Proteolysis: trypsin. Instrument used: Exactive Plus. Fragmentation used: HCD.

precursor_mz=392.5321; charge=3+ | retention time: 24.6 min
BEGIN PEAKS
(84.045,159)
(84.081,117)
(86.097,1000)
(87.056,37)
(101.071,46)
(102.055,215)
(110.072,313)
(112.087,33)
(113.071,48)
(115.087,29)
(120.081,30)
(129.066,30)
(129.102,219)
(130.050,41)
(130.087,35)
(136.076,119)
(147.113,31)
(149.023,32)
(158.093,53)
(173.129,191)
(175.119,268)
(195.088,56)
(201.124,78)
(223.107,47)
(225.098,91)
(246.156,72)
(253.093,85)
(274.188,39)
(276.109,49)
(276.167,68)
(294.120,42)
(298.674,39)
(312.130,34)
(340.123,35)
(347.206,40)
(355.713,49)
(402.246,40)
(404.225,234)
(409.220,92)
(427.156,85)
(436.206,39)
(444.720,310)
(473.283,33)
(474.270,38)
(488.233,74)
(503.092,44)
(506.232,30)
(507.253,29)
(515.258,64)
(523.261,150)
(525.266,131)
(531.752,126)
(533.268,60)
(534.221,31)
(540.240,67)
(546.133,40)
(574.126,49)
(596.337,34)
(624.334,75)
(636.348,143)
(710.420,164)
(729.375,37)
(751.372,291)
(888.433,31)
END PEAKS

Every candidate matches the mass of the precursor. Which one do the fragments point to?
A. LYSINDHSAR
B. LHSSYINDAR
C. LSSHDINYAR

LSSHDINYAR, listed as C. Count the b and y ions that match: 3 for A, 4 for B and 12 for C.

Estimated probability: 99%
Labelled peaks: {"imm. L/I": 86.097, "imm. N": 87.056, "imm. H": 110.072, "imm. R-NH3": 112.087, "imm. Y": 136.076, "y1-NH3": 158.093, "a2": 173.129, "y1": 175.119, "b2": 201.124, "int SH": 225.098, "y2": 246.156, "int HD": 253.093, "int SSH-H2O": 294.120, "int SSH": 312.130, "int SHD": 340.123, "y3": 409.220, "int SSHD": 427.156, "y7-NH3^2": 436.206, "y7^2": 444.720, "y8^2": 488.233, "y4-NH3": 506.232, "y4": 523.261, "y9^2": 531.752, "b5": 540.240, "y5": 636.348, "y6": 751.372, "y7": 888.433}